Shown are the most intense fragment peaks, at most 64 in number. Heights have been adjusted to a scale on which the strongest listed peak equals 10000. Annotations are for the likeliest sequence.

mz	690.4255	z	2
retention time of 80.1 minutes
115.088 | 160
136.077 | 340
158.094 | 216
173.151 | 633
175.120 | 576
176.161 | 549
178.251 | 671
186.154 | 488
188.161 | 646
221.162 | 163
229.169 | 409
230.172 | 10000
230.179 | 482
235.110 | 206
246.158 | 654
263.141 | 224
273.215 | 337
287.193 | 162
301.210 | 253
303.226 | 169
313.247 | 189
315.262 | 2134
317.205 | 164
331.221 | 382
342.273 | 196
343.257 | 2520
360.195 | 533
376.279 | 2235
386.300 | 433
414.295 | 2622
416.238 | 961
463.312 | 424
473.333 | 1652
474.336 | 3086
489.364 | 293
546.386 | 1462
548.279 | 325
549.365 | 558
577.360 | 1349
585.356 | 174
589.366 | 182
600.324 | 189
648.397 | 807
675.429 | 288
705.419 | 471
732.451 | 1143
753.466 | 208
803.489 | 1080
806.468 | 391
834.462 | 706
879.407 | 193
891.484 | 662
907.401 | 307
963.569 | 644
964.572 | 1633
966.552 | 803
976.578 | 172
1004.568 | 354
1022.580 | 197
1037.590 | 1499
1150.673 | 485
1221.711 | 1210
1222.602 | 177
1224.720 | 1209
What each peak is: tag ion 230.172 | b(2) 414.295 | b(1) 343.257 | y(1) 376.279 | a(1) 315.262 | y(8) 1037.590 | y(3) 546.386 | b(3) 577.360 | y(5) 732.451 | y(6) 803.489 | b(4) 648.397 | y(7) 966.552 | b(6) 834.462 | b(7) 891.484 | a(3) 549.365 | b(5) 705.419 | a(2) 386.300 | a(6) 806.468 | b(8) 1004.568 | imm Y 136.077 | y(2) 489.364 | y(4) 675.429 | internal-AY 235.110 | a(8) 976.578
Best candidate: [TMT6plex]-IAYAGEGLK[TMT6plex], probability 99%
PTMs: a TMT 6/10/11-plex tag on the N-terminus and a TMT 6/10/11-plex tag on K9; Share of listed intensity explained: 60%; Precursor neutral mass: 1378.836 Da; Order taken from the database: none

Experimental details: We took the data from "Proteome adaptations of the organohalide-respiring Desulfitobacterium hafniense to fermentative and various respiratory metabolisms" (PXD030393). Derived from Desulfitobacterium hafniense DCB-2. Sample conditions: strain: DCB-2; material: cells; extract: OFF-Gel peptide fraction; fraction: 07. Peptides were produced with trypsin as the protease. For these measurements the instrument was Orbitrap Fusion Lumos and fragmentation was done by HCD.